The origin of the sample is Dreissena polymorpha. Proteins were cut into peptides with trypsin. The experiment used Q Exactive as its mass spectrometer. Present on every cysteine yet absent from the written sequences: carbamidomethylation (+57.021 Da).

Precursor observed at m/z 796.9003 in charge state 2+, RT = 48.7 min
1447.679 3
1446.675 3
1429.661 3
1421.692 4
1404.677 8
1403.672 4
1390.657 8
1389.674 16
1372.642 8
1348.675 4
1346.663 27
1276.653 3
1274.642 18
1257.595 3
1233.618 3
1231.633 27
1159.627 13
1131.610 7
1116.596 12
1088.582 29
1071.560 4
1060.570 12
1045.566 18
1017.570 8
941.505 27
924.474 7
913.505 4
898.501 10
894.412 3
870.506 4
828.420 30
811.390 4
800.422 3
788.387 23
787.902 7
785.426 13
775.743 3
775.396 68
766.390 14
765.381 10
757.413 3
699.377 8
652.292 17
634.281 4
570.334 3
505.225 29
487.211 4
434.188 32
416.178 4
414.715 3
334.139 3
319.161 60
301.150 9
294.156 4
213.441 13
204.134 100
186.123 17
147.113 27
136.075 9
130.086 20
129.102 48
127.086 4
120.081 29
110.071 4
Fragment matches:
- imm. F, 120.081
- y1-18, 129.102
- y1-17, 130.086
- y1, 147.113
- y2-18, 186.123
- y2, 204.134
- y3-18, 301.150
- y3, 319.161
- internal-FAD, 334.139
- b6(2+), 414.715
- y4-18, 416.178
- y4, 434.188
- y5-18, 487.211
- y5, 505.225
- b4, 570.334
- y6-18, 634.281
- y6, 652.292
- b5, 699.377
- y7, 765.381
- parent-18(2+), 787.902
- parent-17(2+), 788.387
- a6, 800.422
- b6-17, 811.390
- b6, 828.420
- y8, 894.412
- a7, 913.505
- b7-17, 924.474
- b7, 941.505
- b8-17, 1071.560
- b8, 1088.582
- a9, 1131.610
- b9, 1159.627
- b10-17, 1257.595
- b10, 1274.642
- b11-17, 1372.642
- b11, 1389.674
- y12-18, 1403.672
- y12-17, 1404.677
- y12, 1421.692
- b12-17, 1429.661
- b12, 1446.675
- b12 isotope, 1447.679
Suggested sequence: K[+43.0058]RIEEELFADDGK 80% or [+43.0058]-KRIEEELFADDGK 10%
The fragments leave the site open.
Species: Dreissena polymorpha
Precursor neutral mass: 1591.786 Da